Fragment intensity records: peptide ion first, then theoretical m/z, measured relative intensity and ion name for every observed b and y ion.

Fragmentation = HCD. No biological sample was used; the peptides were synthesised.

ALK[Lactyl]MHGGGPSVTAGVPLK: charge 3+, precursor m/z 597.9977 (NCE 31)
<peaks>
1336.668=1 "b(14)"
1208.609=1 "b(12)"
1139.642=9 "y(13)"
1107.562=8 "b(11)"
1082.620=1 "y(12)"
1025.599=1 "y(11)"
1008.493=16 "b(10)"
968.578=2 "y(10)"
921.461=3 "b(9)"
871.525=8 "y(9)"
824.408=26 "b(8)"
804.432=23 "y(16)^2"
784.493=9 "y(8)"
718.372=2 "b(15)^2"
710.365=3 "b(6)"
704.374=4 "y(15)^2"
685.424=61 "y(7)"
653.344=4 "b(5)"
638.854=6 "y(14)^2"
604.808=2 "b(12)^2"
584.377=46 "y(6)"
554.284=4 "b(11)^2"
513.340=47 "y(5)"
504.750=12 "b(10)^2"
484.792=5 "y(10)^2"
461.234=7 "b(9)^2"
456.318=26 "y(4)"
412.708=11 "b(8)^2"
392.750=1 "y(8)^2"
385.245=18 "b(3)"
384.197=1 "b(7)^2"
357.250=100 "y(3)"
355.686=1 "b(6)^2"
343.216=15 "y(7)^2"
292.692=3 "y(6)^2"
260.197=9 "y(2)"
185.128=15 "b(2)"
147.113=43 "y(1)"
</peaks>

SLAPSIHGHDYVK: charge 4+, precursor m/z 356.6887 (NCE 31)
<peaks>
1152.580=1 "y(10)"
1055.527=1 "y(9)"
968.495=1 "y(8)"
855.411=8 "y(7)"
718.352=15 "y(6)"
661.330=3 "y(5)"
612.312=2 "y(11)^2"
576.793=32 "y(10)^2"
528.267=43 "y(9)^2"
524.271=7 "y(4)"
484.751=9 "y(8)^2"
456.245=1 "b(5)"
446.238=1 "y(12)^3"
428.209=28 "y(7)^2"
409.245=11 "y(3)"
408.544=8 "y(11)^3"
384.865=100 "y(10)^3"
382.208=1 "b(8)^2"
359.680=5 "y(6)^2"
352.514=1 "y(9)^3"
331.169=2 "y(5)^2"
285.808=1 "y(7)^3"
272.160=3 "b(3)"
246.181=13 "y(2)"
240.122=1 "y(6)^3"
205.126=1 "y(3)^2"
201.123=27 "b(2)"
147.113=31 "y(1)"
</peaks>

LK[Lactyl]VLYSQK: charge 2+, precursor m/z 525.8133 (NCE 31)
<peaks>
937.535=21 "y(7)"
776.455=8 "b(6)"
737.419=94 "y(6)"
689.423=1 "b(5)"
638.351=31 "y(5)"
525.267=100 "y(4)"
469.271=14 "y(7)^2"
413.276=27 "b(3)"
362.203=31 "y(3)"
314.207=60 "b(2)"
275.171=11 "y(2)"
263.137=1 "y(4)^2"
147.113=25 "y(1)"
</peaks>

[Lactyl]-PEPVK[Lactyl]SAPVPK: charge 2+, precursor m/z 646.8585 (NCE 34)
<peaks>
1123.636=8 "y(10)"
994.593=62 "y(9)"
897.540=14 "y(8)"
798.472=38 "y(7)"
598.356=28 "y(6)"
511.324=9 "y(5)"
497.800=59 "y(9)^2"
495.245=4 "b(4)"
449.274=5 "y(8)^2"
440.287=22 "y(4)"
399.740=2 "y(7)^2"
396.177=8 "b(3)"
343.234=2 "y(3)"
299.124=11 "b(2)"
244.166=100 "y(2)"
170.081=58 "b(1)"
147.113=11 "y(1)"
</peaks>

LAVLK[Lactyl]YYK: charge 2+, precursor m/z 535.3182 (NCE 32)
<peaks>
956.545=50 "y(7)"
885.508=75 "y(6)"
786.440=72 "y(5)"
760.460=1 "b(6)"
673.356=54 "y(4)"
597.397=2 "b(5)"
473.239=37 "y(3)"
462.265=1 "b(7)^2"
443.258=5 "y(6)^2"
397.281=2 "b(4)"
393.723=5 "y(5)^2"
337.181=2 "y(4)^2"
310.176=20 "y(2)"
284.197=20 "b(3)"
185.128=100 "b(2)"
147.113=21 "y(1)"
</peaks>

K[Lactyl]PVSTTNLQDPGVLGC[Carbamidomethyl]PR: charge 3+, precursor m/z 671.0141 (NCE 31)
<peaks>
1409.727=1 "b(13)"
1310.659=7 "b(12)"
1156.584=25 "b(10)"
1041.557=11 "b(9)"
918.962=1 "b(17)^2"
913.499=17 "b(8)"
905.959=5 "y(17)^2"
807.899=1 "y(15)^2"
800.415=60 "b(7)"
758.398=24 "y(7)"
701.376=11 "y(6)"
686.372=7 "b(6)"
627.322=1 "b(11)^2"
585.324=32 "b(5)"
521.282=17 "b(9)^2"
489.224=11 "y(4)"
484.277=10 "b(4)"
457.253=13 "b(8)^2"
397.245=26 "b(3)"
343.690=6 "b(6)^2"
301.658=18 "y(5)^2"
298.176=17 "b(2)"
272.172=16 "y(2)"
199.126=9 "b(3)^2"
175.119=100 "y(1)"
</peaks>

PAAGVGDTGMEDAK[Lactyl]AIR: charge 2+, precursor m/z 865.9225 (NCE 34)
<peaks>
1278.599=39 "y(11)"
453.246=8 "b(6)"
396.224=12 "b(5)"
297.156=9 "b(4)"
288.203=15 "y(2)"
240.134=100 "b(3)"
175.119=91 "y(1)"
169.097=50 "b(2)"
</peaks>

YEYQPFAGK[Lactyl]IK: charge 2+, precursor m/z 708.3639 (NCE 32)
<peaks>
1252.657=1 "y(10)"
1156.531=1 "b(9)"
1123.615=10 "y(9)"
960.551=5 "y(8)"
899.393=1 "b(7)"
832.493=100 "y(7)"
735.440=6 "y(6)"
681.288=1 "b(5)"
588.372=13 "y(5)"
584.235=2 "b(4)"
517.334=11 "y(4)"
460.313=3 "y(3)"
456.177=12 "b(3)"
416.750=6 "y(7)^2"
368.224=1 "y(6)^2"
293.113=63 "b(2)"
260.197=3 "y(2)"
147.113=5 "y(1)"
</peaks>

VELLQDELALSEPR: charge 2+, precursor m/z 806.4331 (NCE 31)
<peaks>
1383.748=12 "y(12)"
1270.664=33 "y(11)"
1157.580=45 "y(10)"
1029.521=37 "y(9)"
1011.536=3 "b(9)"
940.499=2 "b(8)"
914.494=26 "y(8)"
785.452=20 "y(7)"
698.372=1 "b(6)"
692.378=2 "y(12)^2"
672.367=26 "y(6)"
601.330=31 "y(5)"
579.293=6 "y(10)^2"
488.246=26 "y(4)"
455.286=12 "b(4)"
401.214=14 "y(3)"
342.202=50 "b(3)"
272.172=46 "y(2)"
229.118=100 "b(2)"
175.119=47 "y(1)"
</peaks>

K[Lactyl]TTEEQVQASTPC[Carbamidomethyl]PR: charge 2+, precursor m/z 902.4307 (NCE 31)
<peaks>
1087.527=5 "b(9)"
1016.490=7 "b(8)"
789.362=29 "b(6)"
661.304=2 "b(5)"
532.261=15 "b(4)"
403.219=10 "b(3)"
302.171=30 "b(2)"
272.172=15 "y(2)"
175.119=100 "y(1)"
</peaks>